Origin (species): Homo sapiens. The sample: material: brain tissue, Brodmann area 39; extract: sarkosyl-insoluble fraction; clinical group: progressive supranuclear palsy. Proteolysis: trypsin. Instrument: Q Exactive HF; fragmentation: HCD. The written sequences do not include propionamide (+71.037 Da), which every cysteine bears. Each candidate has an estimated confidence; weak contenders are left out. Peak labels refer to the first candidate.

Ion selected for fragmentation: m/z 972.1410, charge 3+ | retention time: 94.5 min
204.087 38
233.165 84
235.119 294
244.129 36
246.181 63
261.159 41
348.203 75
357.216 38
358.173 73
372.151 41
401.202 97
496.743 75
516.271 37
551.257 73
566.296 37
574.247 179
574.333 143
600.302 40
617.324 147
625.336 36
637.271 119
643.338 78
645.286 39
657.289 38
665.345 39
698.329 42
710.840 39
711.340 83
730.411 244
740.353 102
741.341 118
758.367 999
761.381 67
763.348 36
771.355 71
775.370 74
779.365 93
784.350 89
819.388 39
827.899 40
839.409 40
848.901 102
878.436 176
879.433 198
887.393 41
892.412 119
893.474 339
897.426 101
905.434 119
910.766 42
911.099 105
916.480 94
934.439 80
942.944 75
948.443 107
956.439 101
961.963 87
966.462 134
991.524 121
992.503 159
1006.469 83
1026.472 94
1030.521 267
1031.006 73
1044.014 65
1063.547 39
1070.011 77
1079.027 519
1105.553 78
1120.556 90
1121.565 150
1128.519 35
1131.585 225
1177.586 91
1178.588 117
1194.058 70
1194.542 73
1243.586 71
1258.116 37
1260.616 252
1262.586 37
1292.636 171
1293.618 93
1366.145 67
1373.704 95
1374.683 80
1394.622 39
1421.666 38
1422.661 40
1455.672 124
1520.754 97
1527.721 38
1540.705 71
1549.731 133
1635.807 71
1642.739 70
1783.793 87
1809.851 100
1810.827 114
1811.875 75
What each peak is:
246.181 y2
617.324 y5
730.411 y6
893.474 y7
1030.521 y8
1131.585 y9
566.296 y9^2
1260.616 y10
1373.704 y11
1520.754 y12
1635.807 y13
1809.851 y14
905.434 y14^2
961.963 y15^2
1079.027 y17^2
910.766 y22^3
401.202 b4
643.338 b6
758.367 b7
496.743 b9^2
1105.553 b10
1394.622 b12
771.355 b13^2
827.899 b14^2
892.412 b15^2
942.944 b16^2
357.216 y3-NH3
600.302 y5-NH3
1243.586 y10-NH3
1070.011 y17-H2O^2
625.336 b6-H2O
740.353 b7-H2O
741.341 b7-NH3
1262.586 b11-NH3
819.388 b14-NH3^2
934.439 b16-NH3^2
966.462 precursor-NH3^3
233.165 int FI-CO
235.119 int PH
244.129 int DK
261.159 int FI
348.203 int PHL
358.173 int DKN
372.151 int NEQ
637.271 int PHLCD
911.099 y22^3 iso1
Suggested sequence: LATDKNDPHLCDFIETHYLNEQVK
Confidence: 0.99
Other possibilities: n/a
Calculated mass: 2913.3967 Da
Matched intensity: 57%
Organism: Homo sapiens
Neutral mass: 2913.401 Da
Order not shown by the fragments: L1-A2, T3-D4, K5-N6, P8-H9, N20-Q22, V23-K24